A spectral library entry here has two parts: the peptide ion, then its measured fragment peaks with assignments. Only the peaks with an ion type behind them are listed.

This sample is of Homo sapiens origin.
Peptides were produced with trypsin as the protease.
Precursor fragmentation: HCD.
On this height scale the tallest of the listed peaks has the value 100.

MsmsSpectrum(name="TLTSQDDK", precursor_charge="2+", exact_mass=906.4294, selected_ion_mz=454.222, mzs=np.array([74.0609, 84.0452, 84.0816, 86.0973, 101.0717, 129.1028, 130.0869, 147.1133, 187.1448, 215.1397, 244.1303, 262.1407, 377.1691, 592.2578, 693.3065]), intensities=np.array([11, 18, 44, 26, 19, 33, 10, 19, 100, 18, 11, 12, 7, 8, 25]), label=["a1", "Imm-Q-NH3", "Imm-K-NH3", "Imm-L/I", "Imm-Q", "y1-H2O", "y1-NH3", "y1", "a2", "b2", "y2-H2O", "y2", "y3", "y5", "y6"])
Certainty: near certain

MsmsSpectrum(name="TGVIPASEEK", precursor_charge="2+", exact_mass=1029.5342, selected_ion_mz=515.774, mzs=np.array([72.0816, 74.0609, 84.0453, 84.0816, 86.0972, 102.0555, 129.1027, 130.0869, 147.1132, 159.0770, 258.1455, 330.6644, 385.1731, 492.2330, 660.3216, 773.4081]), intensities=np.array([96, 15, 17, 61, 90, 13, 54, 32, 41, 33, 100, 19, 10, 14, 97, 22]), label=["Imm-V", "a1", "Imm-E-H2O", "Imm-K-NH3", "Imm-L/I", "Imm-E", "y1-H2O", "y1-NH3", "y1", "b2", "b3", "y6^2", "internal PASE", "y4", "y6", "y7"])
Certainty: near certain

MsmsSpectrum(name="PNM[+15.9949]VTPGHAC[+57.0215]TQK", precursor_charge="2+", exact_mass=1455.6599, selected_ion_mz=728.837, mzs=np.array([129.1026, 147.1132, 184.1086, 212.1036, 258.1457, 262.0863, 275.1728, 295.1409, 359.1392, 361.1543, 376.2206, 430.2128, 449.7143, 458.2079, 495.2610, 536.2507, 541.2435, 542.2325, 559.2553, 607.2869, 623.2896, 680.3108, 696.8394, 719.8381, 720.3273, 744.3470, 801.3698, 880.4139, 898.4215, 999.4705, 1098.5374, 1181.5768]), intensities=np.array([6, 6, 5, 37, 5, 11, 5, 11, 46, 5, 6, 7, 7, 16, 5, 13, 11, 5, 8, 16, 4, 8, 19, 6, 6, 8, 9, 7, 100, 35, 14, 6]), label=["y1-H2O", "y1", "a2", "b2", "y2-NH3", "internal NM[+15.9949]", "y2", "b3-CH4SO", "b3", "internal NM[+15.9949]V", "y3", "a4", "y8^2", "b4", "b5-CH4SO", "y4", "b5-H2O", "b5-NH3", "b5", "y5", "y11^2", "y12^2", "precursor-CH4SO^2", "precursor-H2O^2", "precursor-NH3^2", "y6", "y7", "y8-H2O", "y8", "y9", "y10", "y11-CH4SO"])
Certainty: near certain

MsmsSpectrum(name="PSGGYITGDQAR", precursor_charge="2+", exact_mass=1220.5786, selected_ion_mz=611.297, mzs=np.array([86.0973, 101.0717, 136.0760, 157.0977, 175.1195, 185.0928, 224.1040, 242.1141, 299.1356, 374.2154, 434.2051, 462.1997, 546.2653, 647.3126, 760.3974, 923.4633, 1037.5015, 1124.5354]), intensities=np.array([84, 18, 37, 60, 46, 55, 18, 16, 29, 45, 42, 45, 41, 100, 72, 19, 67, 70]), label=["Imm-L/I", "Imm-Q", "Imm-Y", "a2", "y1", "b2", "b3-H2O", "b3", "b4", "y3", "a5", "b5", "y5", "y6", "y7", "y8", "y10", "y11"])
Certainty: near certain